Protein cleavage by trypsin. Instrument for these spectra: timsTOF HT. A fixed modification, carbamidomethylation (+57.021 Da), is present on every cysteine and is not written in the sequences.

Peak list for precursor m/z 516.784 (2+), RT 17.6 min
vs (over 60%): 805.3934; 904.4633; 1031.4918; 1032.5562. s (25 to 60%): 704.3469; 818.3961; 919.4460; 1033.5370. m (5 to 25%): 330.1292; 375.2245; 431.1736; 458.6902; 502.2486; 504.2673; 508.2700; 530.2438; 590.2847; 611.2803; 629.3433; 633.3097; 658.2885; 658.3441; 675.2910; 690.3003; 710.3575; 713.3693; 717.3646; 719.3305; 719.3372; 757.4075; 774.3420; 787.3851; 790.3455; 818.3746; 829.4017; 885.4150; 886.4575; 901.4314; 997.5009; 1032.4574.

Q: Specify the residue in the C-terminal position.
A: Lysine, i.e. K.

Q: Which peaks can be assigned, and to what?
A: 375.2245 y_3 +VEK, 504.2673 y_4 +E, 633.3097 y_5 +E, 704.3469 y_6 +A, 805.3934 y_7 +T, 904.4633 y_8 +V, 658.3441 b_6, 757.4075 b_7 +V, 886.4575 b_8 +E, 787.3851 y_7-H2O, 508.2700 precursor-NH3(2+), 1032.5562 precursor, 330.1292 int AEE

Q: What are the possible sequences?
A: KVTAEEVEK (99%)